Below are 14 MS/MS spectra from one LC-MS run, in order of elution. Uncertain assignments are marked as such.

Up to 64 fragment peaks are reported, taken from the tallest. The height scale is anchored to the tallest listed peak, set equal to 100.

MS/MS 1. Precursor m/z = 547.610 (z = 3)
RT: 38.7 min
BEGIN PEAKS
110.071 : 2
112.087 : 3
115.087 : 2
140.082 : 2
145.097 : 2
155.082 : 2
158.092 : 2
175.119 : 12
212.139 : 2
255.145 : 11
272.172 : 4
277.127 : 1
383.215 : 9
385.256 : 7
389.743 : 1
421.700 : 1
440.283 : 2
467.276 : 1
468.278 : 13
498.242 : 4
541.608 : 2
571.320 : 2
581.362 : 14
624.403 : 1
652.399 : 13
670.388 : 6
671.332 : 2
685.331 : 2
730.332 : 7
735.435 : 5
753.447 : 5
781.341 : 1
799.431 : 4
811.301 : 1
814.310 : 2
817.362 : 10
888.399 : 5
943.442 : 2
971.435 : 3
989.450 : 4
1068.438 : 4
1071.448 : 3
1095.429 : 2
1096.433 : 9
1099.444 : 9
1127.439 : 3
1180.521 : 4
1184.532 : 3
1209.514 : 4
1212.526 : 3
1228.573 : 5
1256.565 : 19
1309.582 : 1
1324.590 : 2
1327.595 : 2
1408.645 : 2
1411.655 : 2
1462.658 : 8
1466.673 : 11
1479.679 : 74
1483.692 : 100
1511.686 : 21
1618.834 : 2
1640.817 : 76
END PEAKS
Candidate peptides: none found
A peptide near this m/z would explain some peaks: (+304.21)-YLATASTMDHAR (3+), giving 175.119 -> y1, 383.215 -> y3, 498.242 -> y4, 581.362 -> b2, 652.399 -> b3, 730.332 -> y6, 753.447 -> b4, 817.362 -> y7, 888.399 -> y8, 989.450 -> y9

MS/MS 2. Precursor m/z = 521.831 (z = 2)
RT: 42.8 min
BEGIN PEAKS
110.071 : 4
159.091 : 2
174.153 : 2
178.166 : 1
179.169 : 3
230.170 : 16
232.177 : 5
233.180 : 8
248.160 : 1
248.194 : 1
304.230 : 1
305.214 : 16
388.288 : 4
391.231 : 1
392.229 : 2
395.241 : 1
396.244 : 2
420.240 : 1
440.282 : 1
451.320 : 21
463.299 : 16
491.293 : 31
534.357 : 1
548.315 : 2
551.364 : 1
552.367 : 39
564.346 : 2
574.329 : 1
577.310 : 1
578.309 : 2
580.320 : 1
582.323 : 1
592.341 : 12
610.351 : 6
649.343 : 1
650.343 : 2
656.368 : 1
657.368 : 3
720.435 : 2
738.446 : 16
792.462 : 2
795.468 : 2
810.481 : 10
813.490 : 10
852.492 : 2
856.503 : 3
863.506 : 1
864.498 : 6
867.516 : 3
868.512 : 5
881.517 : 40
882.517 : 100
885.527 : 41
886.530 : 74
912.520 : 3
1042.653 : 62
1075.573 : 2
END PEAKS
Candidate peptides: not identified

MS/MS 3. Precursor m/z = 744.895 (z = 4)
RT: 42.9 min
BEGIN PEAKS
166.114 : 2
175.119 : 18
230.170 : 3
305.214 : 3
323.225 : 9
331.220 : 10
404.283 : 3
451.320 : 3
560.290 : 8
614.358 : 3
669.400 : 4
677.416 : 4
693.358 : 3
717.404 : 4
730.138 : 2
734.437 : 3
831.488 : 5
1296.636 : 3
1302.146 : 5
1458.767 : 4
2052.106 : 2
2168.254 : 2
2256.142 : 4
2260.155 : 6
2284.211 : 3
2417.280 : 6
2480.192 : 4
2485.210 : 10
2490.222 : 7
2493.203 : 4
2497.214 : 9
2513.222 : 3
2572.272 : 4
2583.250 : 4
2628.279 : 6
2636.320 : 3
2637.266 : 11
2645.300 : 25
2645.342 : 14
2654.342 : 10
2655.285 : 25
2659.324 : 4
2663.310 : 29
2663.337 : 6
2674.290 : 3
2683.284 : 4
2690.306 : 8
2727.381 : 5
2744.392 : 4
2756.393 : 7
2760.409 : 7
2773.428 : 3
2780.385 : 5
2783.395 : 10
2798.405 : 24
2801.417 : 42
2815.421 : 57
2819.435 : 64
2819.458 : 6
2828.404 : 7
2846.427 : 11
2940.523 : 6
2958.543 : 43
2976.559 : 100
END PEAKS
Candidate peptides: no confident match

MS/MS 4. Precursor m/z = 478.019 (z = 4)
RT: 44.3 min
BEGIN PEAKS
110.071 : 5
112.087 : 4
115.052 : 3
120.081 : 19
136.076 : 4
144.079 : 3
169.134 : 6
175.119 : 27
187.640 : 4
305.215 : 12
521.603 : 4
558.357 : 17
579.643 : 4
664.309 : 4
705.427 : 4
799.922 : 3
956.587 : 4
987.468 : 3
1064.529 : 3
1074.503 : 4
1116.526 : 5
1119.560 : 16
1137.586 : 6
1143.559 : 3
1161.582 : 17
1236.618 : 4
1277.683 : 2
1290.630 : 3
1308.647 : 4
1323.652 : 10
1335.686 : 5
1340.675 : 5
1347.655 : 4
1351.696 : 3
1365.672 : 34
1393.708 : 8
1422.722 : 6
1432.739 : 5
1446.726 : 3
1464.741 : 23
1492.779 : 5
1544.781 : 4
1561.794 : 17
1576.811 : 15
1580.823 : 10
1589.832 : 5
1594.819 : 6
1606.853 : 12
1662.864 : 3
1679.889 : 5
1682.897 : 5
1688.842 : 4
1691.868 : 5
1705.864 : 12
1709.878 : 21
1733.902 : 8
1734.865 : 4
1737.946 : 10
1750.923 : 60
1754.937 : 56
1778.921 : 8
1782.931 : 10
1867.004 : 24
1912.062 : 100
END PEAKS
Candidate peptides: none found

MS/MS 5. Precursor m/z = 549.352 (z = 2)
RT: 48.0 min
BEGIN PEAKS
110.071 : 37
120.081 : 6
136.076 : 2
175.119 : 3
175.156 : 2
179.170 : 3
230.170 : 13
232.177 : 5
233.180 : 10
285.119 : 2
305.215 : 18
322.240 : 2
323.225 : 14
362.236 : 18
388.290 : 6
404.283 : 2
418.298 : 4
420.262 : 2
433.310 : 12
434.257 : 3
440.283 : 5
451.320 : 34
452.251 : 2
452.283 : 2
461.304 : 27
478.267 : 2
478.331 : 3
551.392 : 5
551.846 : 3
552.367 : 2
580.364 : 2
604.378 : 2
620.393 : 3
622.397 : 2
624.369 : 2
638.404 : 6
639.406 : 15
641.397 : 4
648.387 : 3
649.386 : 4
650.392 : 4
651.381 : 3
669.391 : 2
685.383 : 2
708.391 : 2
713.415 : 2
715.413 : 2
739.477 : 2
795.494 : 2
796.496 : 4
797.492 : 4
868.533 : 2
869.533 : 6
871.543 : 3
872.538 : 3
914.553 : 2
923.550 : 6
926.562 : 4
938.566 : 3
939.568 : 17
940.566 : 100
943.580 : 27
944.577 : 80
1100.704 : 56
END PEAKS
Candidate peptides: not identified

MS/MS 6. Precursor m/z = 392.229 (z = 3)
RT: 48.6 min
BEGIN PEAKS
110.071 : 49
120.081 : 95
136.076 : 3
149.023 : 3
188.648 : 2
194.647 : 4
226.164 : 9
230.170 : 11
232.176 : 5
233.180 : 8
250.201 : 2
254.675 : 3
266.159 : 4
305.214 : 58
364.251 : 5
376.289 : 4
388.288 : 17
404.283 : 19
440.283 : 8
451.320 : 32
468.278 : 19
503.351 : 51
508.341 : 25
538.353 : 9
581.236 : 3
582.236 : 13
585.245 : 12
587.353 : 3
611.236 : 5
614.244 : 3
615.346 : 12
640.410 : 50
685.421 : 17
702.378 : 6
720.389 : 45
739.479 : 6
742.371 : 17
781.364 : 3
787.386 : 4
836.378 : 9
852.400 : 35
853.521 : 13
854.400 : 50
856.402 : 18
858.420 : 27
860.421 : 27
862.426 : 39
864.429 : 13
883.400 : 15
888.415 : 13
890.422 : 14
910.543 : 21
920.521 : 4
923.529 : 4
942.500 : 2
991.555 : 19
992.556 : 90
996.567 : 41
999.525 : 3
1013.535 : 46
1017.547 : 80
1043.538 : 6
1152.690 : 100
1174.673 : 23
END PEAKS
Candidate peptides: unidentified

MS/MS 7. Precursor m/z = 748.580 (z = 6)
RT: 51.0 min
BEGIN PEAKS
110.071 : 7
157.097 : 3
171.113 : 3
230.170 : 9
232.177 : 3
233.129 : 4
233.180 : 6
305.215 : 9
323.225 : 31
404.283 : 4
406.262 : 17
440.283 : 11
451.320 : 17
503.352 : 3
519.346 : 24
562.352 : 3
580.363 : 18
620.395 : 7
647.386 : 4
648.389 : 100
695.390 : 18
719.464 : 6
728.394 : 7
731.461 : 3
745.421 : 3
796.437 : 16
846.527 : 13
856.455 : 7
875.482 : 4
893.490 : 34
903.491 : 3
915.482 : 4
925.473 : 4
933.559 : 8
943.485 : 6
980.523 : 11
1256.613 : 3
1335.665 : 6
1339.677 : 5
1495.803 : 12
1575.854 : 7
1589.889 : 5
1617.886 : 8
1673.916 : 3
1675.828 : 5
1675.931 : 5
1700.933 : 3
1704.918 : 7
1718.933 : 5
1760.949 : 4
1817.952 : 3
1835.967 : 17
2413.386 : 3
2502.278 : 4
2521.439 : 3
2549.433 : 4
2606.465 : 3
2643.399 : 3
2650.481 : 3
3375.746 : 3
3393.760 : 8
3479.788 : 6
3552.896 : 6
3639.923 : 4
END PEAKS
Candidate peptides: unknown

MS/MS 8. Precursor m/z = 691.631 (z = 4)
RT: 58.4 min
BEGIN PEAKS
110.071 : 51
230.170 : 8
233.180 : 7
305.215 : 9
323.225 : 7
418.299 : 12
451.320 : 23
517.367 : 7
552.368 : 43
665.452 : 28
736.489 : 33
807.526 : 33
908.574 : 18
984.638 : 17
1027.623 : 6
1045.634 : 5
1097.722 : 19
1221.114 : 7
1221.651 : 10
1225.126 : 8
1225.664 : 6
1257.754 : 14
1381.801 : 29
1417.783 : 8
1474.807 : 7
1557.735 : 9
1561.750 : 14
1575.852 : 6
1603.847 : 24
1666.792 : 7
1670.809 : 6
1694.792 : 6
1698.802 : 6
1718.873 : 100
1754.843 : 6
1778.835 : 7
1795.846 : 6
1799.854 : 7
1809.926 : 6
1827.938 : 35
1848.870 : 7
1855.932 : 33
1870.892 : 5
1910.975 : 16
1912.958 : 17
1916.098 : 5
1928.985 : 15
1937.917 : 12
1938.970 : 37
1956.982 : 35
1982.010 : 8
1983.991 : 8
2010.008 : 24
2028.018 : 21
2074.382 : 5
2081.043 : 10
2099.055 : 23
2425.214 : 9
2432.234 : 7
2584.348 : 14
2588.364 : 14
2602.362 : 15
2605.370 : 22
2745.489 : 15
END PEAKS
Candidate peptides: no reliable match

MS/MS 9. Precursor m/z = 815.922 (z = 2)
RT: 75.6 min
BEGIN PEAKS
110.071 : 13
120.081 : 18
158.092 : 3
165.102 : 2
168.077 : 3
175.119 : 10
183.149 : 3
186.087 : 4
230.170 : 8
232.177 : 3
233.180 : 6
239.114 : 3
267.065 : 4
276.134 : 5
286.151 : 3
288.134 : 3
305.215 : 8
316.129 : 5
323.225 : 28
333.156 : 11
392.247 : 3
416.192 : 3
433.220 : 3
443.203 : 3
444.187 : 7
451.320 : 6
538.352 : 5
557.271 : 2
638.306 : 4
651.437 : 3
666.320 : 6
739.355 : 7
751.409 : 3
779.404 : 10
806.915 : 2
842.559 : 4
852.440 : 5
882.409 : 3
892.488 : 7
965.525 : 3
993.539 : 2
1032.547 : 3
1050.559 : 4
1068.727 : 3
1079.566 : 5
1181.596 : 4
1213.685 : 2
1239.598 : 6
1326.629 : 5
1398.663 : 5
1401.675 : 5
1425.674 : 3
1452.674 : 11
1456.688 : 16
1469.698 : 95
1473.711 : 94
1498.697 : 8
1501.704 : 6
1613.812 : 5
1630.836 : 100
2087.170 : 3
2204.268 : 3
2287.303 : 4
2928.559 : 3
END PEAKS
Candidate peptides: unidentified

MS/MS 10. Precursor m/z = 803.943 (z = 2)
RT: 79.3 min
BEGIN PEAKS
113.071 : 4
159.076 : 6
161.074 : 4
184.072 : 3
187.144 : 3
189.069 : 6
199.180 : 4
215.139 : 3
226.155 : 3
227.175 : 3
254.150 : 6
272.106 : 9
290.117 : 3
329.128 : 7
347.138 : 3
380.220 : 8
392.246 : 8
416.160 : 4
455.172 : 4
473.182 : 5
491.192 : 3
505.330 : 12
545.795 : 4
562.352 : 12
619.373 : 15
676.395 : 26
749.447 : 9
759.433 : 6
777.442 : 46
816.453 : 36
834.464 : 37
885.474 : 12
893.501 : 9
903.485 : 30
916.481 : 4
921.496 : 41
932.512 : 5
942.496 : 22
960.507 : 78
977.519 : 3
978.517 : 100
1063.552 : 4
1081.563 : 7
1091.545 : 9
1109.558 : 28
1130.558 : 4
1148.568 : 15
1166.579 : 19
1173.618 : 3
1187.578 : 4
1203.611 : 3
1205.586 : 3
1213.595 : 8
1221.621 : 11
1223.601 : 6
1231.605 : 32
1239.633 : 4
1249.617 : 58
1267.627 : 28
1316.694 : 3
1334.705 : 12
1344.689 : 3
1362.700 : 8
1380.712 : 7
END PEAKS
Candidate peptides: no peptide assigned

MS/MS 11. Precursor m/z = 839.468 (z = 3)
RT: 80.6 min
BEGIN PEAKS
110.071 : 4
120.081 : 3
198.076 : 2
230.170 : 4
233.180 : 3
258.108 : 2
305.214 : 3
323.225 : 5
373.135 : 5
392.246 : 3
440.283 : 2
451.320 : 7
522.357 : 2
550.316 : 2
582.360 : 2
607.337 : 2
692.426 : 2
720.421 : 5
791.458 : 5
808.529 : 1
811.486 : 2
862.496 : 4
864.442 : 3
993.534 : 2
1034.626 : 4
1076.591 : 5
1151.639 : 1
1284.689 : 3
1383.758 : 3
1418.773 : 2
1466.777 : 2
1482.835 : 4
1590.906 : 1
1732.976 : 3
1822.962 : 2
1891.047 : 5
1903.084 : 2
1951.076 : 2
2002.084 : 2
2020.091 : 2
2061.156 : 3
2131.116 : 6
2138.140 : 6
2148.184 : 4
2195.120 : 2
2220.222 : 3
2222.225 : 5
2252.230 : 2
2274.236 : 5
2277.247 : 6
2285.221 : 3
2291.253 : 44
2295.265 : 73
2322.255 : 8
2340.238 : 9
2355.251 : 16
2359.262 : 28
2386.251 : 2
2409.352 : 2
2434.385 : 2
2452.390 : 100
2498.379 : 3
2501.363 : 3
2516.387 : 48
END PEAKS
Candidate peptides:
  (+304.21)-SGTGIAAMSVM(+15.99)RPELIMK(+304.21) (confidence 0.85)
  something unlisted (confidence 0.15)
Mods: a TMTpro tag on the N-terminus, oxidation on M11 and a TMTpro tag on K18
Monoisotopic mass: 2515.3822 Da
Matched intensity: 21%
Cleavages seen: 11 of 17
Peak assignments: 305.214 -> tag ion, 392.246 -> b1, 451.320 -> y1, 550.316 -> b3, 582.360 -> y2, 607.337 -> b4, 692.426 -> a5, 720.421 -> b5, 791.458 -> b6, 808.529 -> y4, 862.496 -> b7, 993.534 -> b8, 1034.626 -> y6, 1418.773 -> b12-CH4SO, 1590.906 -> y11-CH4SO, 1732.976 -> y13-CH4SO, 1903.084 -> y15-CH4SO, 2002.084 -> b17-CH4SO, 2061.156 -> y17-CH4SO, 2516.387 -> precursor

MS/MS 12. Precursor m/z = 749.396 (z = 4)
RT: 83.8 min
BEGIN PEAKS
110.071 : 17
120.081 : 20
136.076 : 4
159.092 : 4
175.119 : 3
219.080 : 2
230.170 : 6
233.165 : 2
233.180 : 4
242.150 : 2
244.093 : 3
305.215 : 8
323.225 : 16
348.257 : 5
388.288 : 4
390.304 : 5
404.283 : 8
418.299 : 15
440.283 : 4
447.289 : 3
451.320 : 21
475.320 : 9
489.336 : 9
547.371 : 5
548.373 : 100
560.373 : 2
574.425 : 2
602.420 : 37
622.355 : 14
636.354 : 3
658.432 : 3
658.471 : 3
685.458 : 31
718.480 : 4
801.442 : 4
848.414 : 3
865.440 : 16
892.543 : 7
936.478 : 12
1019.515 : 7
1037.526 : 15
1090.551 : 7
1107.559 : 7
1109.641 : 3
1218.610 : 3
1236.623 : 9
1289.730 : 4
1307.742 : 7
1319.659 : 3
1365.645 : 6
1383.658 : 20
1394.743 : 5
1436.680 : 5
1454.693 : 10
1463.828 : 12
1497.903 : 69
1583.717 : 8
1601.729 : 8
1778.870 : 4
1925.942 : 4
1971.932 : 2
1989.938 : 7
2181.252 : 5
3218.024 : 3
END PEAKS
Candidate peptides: unknown

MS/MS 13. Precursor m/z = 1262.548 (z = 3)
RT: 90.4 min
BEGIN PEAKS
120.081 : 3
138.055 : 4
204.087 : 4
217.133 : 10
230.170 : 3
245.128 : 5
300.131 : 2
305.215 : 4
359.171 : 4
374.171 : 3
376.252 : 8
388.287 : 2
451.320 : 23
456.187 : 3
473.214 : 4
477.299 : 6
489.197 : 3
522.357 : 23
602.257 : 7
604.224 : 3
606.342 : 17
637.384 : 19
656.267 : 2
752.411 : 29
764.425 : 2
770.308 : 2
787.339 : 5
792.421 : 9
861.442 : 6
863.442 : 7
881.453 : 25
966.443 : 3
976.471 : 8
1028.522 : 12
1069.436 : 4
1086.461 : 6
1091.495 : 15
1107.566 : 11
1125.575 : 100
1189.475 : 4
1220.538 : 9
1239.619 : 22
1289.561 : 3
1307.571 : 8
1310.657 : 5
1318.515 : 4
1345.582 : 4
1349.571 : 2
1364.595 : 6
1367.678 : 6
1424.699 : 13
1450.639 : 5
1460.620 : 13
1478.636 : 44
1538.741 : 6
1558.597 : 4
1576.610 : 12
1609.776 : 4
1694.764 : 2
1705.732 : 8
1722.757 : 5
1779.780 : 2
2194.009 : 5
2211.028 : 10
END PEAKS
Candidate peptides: unknown

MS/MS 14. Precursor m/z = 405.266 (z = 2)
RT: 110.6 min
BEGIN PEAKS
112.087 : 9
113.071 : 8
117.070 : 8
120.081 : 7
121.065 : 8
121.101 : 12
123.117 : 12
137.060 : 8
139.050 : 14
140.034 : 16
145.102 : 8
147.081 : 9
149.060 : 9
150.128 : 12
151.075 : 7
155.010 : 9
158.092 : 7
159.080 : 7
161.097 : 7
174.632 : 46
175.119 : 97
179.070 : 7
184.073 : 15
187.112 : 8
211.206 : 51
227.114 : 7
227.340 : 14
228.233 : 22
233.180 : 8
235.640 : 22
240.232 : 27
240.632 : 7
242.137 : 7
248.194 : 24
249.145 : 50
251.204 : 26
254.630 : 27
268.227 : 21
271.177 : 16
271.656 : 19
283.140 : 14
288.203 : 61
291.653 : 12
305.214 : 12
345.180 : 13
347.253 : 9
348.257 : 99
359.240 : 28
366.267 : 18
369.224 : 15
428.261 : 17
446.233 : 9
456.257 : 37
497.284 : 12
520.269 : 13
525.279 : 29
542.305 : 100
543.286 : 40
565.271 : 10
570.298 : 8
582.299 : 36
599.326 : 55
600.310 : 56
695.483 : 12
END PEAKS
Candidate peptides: no confident match

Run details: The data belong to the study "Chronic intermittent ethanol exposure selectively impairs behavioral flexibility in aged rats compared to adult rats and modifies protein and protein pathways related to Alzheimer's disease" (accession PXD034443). Derived from Rattus norvegicus. Sample details: material: hippocampus; time: aged (70 weeks old at start); tmt mix: ethanol gavage and water gavage rats; fraction: 5. The peptides come from proteins digested with trypsin. The experiment used Q Exactive HF as its mass spectrometer.